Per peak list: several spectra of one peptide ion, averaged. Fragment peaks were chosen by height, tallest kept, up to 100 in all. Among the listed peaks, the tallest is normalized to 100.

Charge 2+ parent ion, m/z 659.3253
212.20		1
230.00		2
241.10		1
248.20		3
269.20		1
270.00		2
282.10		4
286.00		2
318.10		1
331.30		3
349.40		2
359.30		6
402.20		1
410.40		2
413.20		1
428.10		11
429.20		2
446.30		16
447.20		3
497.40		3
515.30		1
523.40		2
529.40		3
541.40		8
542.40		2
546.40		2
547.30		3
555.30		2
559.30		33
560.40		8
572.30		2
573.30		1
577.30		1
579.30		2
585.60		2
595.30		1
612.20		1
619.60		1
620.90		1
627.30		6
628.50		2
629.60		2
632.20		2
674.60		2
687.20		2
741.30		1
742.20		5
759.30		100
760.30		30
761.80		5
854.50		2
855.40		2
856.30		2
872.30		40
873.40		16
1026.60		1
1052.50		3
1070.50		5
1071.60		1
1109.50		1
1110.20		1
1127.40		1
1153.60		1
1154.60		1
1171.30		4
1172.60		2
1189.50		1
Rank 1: REWGDDIPTTK
Assignment confidence: firm
Mods: none | Formula: C57H88N16O20 | Source protein: Probable asparagine synthetase [glutamine-hydrolyzing] (asn1, P78753) | Taxon: Schizosaccharomyces pombe | Residues whose order the peaks leave open: R1-G4, P8-T9, T10-K11
Marked peaks: 248.20 -> y2, 331.30 -> y3-H2O, 446.30 -> y4, 447.20 -> y4 M+1, 529.40 -> b4, 541.40 -> y5-H2O, 559.30 -> y5, 560.40 -> y5 M+1, 572.30 -> y10-H2O++, 627.30 -> b5-NH3, 742.20 -> b6-NH3, 759.30 -> b6, 760.30 -> b6 M+1, 855.40 -> b7-NH3, 872.30 -> b7, 873.40 -> b7 M+1, 1052.50 -> b9-H2O, 1070.50 -> b9, 1071.60 -> b9 M+1

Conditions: Sample from Schizosaccharomyces pombe. The spectra were recorded with CID fragmentation. Fragment tolerance: 0.5 m/z.